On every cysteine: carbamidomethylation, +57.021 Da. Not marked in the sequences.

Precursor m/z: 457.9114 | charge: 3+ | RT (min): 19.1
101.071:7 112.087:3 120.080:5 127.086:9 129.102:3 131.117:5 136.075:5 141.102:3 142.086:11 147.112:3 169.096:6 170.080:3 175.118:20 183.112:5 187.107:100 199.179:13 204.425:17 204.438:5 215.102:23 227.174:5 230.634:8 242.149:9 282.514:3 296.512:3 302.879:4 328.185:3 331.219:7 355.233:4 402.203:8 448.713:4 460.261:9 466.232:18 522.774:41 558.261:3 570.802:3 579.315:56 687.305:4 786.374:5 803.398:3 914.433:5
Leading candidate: DVLLQVEDERR
Confidence: near certain, 99%
Next best: none found
Modified residues: none | Elemental formula: C57H98N18O21 | Theoretical neutral mass: 1370.7154 Da | Precursor error: -2.2 ppm | Matched intensity: 80% | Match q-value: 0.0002 | Organism: Mus musculus | Precursor neutral mass: 1370.712 Da
Ions assigned:
101.071 7 imm. Q
112.087 3 imm. R-17
120.080 5 ?
127.086 9 ?
129.102 3 ?
131.117 5 ?
136.075 5 ?
141.102 3 ?
142.086 11 ?
147.112 3 ?
169.096 6 ?
170.080 3 ?
175.118 20 y1
183.112 5 ?
187.107 100 a2
199.179 13 int(LL-28)
204.425 17 ?
204.438 5 ?
215.102 23 b2
227.174 5 int(LL)
230.634 8 y3(2+)
242.149 9 int(LQ)
282.514 3 ?
296.512 3 ?
302.879 4 ?
328.185 3 b3
331.219 7 y2
355.233 4 int(LLQ)
402.203 8 y6(2+)
448.713 4 ?
460.261 9 y3
466.232 18 y7(2+)
522.774 41 y8(2+)
558.261 3 y4-17
570.802 3 y9-17(2+)
579.315 56 y9(2+)
687.305 4 y5-17
786.374 5 y6-17
803.398 3 y6
914.433 5 y7-17

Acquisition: Derived from Mus musculus. Heart lysates in RIPA buffer immunoprecipitated with anti-DBT, anti-MCCA or IgG on protein G beads; tryptic peptides analysed label-free by nanoLC C18 on Q Exactive HF, positive ESI, data-dependent acquisition. Sample details: genotype: wild type; treatment: anti-DBT antibody pull-down. The peptides result from digestion with trypsin. Note that fragmentation was by HCD.